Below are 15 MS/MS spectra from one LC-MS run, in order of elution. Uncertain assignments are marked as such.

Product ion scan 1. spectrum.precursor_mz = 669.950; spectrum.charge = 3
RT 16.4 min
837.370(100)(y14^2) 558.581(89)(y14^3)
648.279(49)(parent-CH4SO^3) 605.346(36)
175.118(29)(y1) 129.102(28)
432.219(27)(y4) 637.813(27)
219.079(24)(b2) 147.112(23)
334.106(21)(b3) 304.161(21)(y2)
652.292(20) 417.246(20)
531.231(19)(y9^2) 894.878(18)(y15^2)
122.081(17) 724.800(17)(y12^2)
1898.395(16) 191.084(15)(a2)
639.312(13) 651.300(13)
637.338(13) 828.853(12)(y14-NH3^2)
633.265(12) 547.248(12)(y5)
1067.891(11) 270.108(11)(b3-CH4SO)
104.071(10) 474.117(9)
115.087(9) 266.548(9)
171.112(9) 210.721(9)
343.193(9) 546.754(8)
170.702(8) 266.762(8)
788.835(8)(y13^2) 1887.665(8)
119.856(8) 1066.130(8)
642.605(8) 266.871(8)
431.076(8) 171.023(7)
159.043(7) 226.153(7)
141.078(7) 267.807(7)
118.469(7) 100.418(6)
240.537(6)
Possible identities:
  M[+15.9949]ADPKEEEQRDDDAGER as its M+1 isotope 99%
Explained intensity: 52%; Backbone bonds with an ion: 9 of 16; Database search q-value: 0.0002; Taxon: Marchantia polymorpha; Residues the ladder does not order: M1-A2, Q9-D12, A14-G15

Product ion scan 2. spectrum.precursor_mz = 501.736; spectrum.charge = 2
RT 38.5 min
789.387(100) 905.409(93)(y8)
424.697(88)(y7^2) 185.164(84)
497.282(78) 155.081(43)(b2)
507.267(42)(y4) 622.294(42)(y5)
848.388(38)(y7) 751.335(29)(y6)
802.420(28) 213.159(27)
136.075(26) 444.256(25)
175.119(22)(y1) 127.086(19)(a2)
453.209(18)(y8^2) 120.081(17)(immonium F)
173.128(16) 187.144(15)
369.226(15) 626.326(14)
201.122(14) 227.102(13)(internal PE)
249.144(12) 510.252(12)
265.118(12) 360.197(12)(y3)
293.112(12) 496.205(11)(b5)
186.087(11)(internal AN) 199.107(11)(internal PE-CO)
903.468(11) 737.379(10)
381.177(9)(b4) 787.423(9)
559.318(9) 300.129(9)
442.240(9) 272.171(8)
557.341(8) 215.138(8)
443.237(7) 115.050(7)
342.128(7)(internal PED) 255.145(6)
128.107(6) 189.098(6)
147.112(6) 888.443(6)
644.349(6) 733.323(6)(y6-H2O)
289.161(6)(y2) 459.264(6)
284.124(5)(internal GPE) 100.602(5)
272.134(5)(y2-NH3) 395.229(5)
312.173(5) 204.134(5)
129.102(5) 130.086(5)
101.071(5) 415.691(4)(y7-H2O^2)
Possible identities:
  PGPEDFANR 99%
Explained intensity: 46%; Backbone bonds with an ion: 8 of 8; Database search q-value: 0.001; Taxon: Marchantia polymorpha; Residues the ladder does not order: none

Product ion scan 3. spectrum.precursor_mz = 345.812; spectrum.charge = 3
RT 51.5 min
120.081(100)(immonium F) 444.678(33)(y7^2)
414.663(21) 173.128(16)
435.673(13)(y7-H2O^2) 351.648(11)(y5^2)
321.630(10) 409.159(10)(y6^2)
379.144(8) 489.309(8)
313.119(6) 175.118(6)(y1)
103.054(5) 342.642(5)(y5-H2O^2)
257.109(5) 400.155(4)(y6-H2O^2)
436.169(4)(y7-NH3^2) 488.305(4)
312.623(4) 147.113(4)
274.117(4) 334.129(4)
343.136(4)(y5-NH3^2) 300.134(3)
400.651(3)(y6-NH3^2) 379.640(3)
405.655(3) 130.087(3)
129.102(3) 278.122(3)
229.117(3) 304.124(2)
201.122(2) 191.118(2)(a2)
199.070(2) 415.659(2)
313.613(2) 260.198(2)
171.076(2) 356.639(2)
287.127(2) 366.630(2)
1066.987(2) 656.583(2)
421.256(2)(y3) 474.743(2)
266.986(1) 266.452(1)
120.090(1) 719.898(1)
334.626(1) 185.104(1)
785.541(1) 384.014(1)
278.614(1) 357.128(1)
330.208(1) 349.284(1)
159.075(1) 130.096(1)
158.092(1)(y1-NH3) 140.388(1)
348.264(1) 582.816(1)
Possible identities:
  FADENFVR plus a calcium ion in place of two protons (+37.947 Da), site not determined 90%
Taxon: Marchantia polymorpha

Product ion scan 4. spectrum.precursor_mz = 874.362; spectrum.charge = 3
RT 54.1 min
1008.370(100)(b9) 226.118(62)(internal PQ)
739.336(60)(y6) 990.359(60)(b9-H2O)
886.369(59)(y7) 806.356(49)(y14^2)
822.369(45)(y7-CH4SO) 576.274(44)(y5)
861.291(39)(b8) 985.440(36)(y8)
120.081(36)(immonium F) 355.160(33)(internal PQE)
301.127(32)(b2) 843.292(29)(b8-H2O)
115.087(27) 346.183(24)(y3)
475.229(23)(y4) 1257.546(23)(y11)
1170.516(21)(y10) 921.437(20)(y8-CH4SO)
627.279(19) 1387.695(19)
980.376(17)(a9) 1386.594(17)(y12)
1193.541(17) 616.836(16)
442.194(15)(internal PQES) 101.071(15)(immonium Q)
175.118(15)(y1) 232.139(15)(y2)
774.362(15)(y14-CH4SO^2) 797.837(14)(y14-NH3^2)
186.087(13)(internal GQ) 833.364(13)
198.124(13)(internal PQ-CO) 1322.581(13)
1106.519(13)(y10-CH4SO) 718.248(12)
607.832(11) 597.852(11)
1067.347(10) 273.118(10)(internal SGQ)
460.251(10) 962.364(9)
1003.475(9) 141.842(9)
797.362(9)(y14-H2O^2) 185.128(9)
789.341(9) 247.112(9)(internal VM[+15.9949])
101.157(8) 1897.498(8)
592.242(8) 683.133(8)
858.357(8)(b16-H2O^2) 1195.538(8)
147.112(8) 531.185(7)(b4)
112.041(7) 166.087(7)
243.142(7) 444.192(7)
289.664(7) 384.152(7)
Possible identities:
  YHDDGEGSFPQESGQVM[+15.9949]YTENGR as its M+2 isotope 99%
Explained intensity: 76%; Backbone bonds with an ion: 15 of 22; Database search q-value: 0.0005; Taxon: Marchantia polymorpha; Residues the ladder does not order: Y1-H2, G5-S8, P10-Q11, G14-Q15

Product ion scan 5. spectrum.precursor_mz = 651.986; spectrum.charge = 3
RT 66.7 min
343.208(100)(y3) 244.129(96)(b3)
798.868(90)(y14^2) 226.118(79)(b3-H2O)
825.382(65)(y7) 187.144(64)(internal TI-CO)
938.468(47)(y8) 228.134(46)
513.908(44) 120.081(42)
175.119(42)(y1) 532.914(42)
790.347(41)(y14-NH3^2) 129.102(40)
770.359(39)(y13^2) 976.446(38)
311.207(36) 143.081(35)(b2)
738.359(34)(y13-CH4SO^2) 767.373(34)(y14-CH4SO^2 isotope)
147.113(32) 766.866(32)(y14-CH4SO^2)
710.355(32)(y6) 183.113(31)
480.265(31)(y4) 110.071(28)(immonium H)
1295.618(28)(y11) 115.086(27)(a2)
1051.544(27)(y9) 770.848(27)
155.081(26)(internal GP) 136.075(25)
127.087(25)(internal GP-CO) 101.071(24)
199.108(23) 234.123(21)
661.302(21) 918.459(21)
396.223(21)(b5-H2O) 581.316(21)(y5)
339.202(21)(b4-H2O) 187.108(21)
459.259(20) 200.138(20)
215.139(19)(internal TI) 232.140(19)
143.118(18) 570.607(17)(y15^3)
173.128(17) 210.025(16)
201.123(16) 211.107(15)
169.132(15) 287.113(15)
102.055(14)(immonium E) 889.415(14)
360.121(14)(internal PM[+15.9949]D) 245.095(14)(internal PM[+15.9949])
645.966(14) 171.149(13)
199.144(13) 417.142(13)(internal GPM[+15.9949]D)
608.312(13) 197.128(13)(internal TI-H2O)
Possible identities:
  AATIGPM[+15.9949]DELLDETHPAR as its M+1 isotope 95%
Explained intensity: 61%; Backbone bonds with an ion: 13 of 17; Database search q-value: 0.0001; Taxon: Marchantia polymorpha; Residues the ladder does not order: P6-M7, D8-E9, P16-A17

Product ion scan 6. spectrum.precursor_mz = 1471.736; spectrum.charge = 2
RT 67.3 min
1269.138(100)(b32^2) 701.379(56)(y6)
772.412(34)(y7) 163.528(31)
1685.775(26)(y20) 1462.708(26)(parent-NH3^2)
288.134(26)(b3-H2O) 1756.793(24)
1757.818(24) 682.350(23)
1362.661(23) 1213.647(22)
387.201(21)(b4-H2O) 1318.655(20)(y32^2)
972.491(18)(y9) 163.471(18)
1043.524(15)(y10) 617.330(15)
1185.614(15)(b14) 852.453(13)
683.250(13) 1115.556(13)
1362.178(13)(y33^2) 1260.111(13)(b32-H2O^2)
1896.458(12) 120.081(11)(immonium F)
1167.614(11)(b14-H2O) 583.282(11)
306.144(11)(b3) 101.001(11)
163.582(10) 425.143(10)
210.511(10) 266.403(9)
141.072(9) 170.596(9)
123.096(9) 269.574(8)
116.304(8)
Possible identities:
  FASVPSGGGGGIVVASGGGGGGAAAAAEAPKAEEK as its M+1 isotope 90%
Explained intensity: 55%; Backbone bonds with an ion: 9 of 34; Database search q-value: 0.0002; Taxon: Marchantia polymorpha; Residues the ladder does not order: F1-A2, V4-V14, S16-A25, A27-E28, P30-A32, E33-K35

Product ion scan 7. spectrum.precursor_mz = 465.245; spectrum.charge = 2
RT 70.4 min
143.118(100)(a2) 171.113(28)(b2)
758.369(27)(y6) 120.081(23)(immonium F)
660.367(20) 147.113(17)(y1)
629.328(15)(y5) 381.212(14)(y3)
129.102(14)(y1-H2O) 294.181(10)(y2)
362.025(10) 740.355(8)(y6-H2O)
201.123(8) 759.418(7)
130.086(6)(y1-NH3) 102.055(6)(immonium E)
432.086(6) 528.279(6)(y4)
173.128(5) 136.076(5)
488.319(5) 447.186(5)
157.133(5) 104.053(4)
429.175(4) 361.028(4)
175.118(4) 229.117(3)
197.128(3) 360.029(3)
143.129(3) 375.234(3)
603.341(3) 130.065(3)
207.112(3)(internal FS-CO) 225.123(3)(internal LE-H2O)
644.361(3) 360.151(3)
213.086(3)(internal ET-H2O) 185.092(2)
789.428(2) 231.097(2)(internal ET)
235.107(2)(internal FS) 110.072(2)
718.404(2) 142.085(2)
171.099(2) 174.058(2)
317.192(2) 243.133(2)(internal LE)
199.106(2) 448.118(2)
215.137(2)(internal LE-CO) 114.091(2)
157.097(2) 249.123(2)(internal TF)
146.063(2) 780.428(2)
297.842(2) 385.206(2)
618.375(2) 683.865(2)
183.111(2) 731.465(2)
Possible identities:
  GLETFSFK as its M+1 isotope 99%
Explained intensity: 65%; Backbone bonds with an ion: 6 of 7; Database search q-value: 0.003; Residues the ladder does not order: G1-L2

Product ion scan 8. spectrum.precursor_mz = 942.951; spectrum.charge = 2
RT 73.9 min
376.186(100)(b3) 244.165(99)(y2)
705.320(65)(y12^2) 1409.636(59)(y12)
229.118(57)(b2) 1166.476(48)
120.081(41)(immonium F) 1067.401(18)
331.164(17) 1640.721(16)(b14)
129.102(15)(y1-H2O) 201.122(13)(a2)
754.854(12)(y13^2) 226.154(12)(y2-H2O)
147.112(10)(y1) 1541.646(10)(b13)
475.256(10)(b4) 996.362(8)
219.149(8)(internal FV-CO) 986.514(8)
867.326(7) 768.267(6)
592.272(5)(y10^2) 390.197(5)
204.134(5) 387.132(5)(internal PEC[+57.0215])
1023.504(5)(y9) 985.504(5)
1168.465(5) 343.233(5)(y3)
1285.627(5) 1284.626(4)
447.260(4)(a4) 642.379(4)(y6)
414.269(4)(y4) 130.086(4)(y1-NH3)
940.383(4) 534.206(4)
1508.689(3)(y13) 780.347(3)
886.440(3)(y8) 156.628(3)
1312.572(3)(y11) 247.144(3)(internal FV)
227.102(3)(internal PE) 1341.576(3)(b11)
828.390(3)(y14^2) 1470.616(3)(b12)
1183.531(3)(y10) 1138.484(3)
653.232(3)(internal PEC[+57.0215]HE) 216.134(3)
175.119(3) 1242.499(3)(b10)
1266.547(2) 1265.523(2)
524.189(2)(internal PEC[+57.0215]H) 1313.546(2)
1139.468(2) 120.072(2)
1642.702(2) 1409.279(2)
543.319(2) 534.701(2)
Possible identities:
  DLFVPEC[+57.0215]HEDVEAVPK as its M+1 isotope 99%
Explained intensity: 77%; Backbone bonds with an ion: 13 of 15; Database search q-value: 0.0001; Taxon: Marchantia polymorpha; Residues the ladder does not order: D1-L2, E9-D10

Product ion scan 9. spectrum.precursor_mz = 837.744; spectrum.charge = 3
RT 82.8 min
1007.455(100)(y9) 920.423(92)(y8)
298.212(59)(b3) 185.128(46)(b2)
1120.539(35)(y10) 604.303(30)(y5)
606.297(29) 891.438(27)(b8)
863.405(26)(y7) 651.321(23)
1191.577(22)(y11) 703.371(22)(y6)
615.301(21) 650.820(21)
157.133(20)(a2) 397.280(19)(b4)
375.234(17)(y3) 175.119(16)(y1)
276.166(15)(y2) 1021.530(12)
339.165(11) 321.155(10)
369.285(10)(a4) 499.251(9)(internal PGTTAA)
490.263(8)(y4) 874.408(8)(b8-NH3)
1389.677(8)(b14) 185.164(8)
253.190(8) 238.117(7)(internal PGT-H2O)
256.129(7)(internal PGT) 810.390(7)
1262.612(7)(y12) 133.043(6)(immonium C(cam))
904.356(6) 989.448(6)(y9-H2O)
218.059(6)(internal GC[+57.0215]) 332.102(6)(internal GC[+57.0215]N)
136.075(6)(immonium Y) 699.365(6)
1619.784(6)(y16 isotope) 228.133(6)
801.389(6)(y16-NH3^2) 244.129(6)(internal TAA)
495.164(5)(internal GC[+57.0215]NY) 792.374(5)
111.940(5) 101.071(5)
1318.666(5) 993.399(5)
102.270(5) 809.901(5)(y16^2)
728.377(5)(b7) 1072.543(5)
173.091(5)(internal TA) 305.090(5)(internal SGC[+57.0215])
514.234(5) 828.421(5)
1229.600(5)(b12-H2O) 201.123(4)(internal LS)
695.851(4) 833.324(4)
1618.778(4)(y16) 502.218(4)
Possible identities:
  ALLVGC[+57.0215]NYPGTTAALSGC[+57.0215]VNDVTR as its M+2 isotope 99%
Explained intensity: 76%; Backbone bonds with an ion: 17 of 23; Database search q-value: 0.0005; Taxon: Marchantia polymorpha; Residues the ladder does not order: A1-L2, G5-N7, P9-T12

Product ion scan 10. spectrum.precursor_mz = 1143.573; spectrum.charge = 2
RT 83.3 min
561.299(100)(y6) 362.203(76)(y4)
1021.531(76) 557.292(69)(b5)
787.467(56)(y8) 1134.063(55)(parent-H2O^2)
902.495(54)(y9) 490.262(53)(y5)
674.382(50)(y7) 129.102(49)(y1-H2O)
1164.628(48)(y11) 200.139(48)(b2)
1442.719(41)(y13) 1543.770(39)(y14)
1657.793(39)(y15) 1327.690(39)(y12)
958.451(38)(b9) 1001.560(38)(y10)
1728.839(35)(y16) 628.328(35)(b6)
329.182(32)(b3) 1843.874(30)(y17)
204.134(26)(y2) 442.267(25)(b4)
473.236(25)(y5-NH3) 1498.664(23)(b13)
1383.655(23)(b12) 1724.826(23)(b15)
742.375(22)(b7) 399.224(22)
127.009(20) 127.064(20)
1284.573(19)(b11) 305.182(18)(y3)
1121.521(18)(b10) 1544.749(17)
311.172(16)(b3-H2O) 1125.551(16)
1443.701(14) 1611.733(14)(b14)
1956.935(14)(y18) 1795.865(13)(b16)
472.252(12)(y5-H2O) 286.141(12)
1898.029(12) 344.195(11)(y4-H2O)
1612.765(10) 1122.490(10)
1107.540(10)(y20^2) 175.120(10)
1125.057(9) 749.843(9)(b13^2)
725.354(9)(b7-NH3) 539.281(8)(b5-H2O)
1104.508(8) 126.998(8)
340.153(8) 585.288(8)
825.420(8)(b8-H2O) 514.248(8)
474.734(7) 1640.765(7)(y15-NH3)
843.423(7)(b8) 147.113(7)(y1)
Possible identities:
  AKELDANTDYYVDLLAQGTGK as its M+1 isotope 99%
Explained intensity: 82%; Backbone bonds with an ion: 20 of 20; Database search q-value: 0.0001; Taxon: Marchantia polymorpha; Residues the ladder does not order: none

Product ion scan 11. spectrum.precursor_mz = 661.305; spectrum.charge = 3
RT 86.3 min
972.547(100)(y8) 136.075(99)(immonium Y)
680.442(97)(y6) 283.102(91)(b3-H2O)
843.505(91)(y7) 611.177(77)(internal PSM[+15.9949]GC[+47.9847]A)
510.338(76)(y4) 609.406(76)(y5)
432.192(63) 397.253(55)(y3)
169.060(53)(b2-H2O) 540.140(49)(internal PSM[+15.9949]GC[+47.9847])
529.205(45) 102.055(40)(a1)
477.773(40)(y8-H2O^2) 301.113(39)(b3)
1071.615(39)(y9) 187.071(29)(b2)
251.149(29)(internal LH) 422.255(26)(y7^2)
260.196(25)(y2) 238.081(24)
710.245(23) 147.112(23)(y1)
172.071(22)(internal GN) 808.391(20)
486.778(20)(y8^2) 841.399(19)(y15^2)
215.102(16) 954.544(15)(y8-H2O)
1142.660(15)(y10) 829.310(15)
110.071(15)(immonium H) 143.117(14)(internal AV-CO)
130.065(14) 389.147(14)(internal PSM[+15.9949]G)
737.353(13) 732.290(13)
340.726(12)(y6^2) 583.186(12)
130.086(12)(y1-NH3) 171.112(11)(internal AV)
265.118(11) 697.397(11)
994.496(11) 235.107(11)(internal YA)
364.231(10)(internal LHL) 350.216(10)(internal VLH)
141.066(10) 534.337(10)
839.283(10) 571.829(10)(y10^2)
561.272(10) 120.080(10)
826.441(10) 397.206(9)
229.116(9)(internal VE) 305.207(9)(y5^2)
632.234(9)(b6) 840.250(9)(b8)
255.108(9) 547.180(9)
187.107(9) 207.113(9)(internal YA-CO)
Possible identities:
  EGNPSM[+15.9949]GC[+47.9847]AVEYAVLHLK 85%
Explained intensity: 78%; Backbone bonds with an ion: 13 of 17; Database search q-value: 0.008; Residues the ladder does not order: E1-G2, P4-M6, G7-C8

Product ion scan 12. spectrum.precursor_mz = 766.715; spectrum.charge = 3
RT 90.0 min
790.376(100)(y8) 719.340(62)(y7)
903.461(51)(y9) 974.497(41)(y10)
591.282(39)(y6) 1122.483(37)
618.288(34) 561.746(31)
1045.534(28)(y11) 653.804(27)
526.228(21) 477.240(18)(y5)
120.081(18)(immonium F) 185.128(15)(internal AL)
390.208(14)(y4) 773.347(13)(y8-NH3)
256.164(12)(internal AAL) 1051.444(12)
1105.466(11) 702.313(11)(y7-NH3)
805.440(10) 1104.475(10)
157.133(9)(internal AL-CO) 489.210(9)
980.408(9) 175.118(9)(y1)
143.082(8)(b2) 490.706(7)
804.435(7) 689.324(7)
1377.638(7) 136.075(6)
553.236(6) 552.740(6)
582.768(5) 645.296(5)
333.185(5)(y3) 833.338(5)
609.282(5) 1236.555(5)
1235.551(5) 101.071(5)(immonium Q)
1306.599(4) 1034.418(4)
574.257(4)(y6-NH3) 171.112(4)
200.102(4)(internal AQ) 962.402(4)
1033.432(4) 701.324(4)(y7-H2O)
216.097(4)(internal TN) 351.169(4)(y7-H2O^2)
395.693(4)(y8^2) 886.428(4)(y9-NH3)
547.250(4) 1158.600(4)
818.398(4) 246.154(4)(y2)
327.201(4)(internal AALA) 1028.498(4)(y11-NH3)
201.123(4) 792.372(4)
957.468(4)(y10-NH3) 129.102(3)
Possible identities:
  AATNM[+15.9949]TDQFAALAAIAQNSGSAR as its M+2 isotope 85%
Explained intensity: 60%; Backbone bonds with an ion: 12 of 22; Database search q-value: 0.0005; Taxon: Marchantia polymorpha; Residues the ladder does not order: T3-L12

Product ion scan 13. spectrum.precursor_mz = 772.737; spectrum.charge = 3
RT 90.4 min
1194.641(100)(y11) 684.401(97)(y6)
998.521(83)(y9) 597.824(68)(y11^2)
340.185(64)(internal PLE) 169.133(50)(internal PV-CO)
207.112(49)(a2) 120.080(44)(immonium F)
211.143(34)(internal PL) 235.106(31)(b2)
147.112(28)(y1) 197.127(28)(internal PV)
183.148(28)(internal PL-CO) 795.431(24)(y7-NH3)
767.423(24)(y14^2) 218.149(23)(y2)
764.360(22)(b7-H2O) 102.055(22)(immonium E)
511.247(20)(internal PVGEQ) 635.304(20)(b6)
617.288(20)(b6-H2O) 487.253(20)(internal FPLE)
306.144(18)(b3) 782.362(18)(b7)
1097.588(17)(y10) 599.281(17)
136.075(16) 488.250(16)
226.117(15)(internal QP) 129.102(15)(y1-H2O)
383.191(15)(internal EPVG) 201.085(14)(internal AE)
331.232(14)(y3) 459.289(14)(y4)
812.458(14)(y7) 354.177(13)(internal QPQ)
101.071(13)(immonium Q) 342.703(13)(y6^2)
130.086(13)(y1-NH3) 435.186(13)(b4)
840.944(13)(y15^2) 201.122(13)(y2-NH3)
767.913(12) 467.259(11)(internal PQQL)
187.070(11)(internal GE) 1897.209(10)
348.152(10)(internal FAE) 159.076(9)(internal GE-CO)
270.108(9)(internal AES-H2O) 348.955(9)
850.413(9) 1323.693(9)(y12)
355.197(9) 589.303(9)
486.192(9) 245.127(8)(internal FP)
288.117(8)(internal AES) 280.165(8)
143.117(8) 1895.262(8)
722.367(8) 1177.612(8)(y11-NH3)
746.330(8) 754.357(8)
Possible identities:
  SFAESLFPLEPVGEQPQQLAK as its M+1 isotope 99%
Explained intensity: 88%; Backbone bonds with an ion: 15 of 20; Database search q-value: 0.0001; Residues the ladder does not order: S1-F2, S5-L6, P8-L9, G13-E14, P16-Q17

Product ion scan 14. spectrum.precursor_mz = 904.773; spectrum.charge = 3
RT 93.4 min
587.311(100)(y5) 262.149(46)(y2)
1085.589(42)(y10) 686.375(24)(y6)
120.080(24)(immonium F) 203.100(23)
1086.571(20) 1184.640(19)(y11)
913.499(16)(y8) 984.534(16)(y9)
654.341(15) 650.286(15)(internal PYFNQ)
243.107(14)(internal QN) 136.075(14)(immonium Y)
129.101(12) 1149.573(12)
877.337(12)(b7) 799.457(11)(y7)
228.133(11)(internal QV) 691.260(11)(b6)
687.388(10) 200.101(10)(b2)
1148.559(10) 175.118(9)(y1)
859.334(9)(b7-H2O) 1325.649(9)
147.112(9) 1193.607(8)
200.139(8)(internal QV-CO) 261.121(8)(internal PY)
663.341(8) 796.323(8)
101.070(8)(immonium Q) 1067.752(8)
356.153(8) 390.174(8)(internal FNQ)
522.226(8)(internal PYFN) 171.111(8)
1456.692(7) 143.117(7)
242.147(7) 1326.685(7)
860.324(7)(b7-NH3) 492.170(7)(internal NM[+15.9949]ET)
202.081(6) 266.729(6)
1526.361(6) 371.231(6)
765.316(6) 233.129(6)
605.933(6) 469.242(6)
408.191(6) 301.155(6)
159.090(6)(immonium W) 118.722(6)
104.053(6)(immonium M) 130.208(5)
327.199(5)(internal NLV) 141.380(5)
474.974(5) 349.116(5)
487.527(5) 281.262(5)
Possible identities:
  AQNM[+15.9949]ETWPYFNQVTANLVPIDSR as its M+2 isotope 95%
Explained intensity: 62%; Backbone bonds with an ion: 12 of 22; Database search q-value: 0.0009; Residues the ladder does not order: A1-Q2, N3-T6, P8-Q12, P19-D21

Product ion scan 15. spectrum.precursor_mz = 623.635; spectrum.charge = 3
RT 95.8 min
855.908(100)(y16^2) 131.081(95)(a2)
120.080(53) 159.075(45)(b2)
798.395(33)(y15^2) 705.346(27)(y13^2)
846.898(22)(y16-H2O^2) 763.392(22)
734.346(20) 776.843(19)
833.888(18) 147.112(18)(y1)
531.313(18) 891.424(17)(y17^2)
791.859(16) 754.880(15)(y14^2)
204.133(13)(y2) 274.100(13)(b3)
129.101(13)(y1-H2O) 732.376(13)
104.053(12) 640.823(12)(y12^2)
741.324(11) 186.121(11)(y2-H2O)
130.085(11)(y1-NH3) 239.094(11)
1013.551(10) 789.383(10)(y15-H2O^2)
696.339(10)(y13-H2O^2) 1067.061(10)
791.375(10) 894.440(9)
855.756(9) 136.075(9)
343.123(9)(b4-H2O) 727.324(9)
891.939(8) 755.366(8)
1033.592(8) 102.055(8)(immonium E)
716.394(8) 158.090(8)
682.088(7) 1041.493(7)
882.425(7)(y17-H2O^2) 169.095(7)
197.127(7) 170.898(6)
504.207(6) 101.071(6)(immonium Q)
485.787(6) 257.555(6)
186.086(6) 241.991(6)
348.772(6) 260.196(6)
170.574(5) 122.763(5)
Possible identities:
  SADSVETALQIAQEALGK and a calcium ion in place of two protons (+37.947 Da), position not fixed by the fragments 40%

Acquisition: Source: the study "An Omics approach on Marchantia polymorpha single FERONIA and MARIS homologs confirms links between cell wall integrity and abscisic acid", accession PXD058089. The sample comes from Marchantia polymorpha. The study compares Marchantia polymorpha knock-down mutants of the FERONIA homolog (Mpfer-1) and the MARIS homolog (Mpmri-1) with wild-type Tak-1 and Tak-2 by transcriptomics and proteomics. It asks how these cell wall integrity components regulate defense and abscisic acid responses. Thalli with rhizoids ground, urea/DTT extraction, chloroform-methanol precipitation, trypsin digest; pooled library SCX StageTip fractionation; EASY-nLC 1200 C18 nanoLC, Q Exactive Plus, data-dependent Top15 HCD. The sample: run type: fraction series; material: thallus with rhizoids; pooled conditions: Tak-1, Tak-2, Mpfer-1, Mpmri-1; extract: strong cation exchange fractionation; fraction: SCX fraction 6. The digesting enzyme was trypsin. MS instrument: Q Exactive Plus | fragmentation: HCD.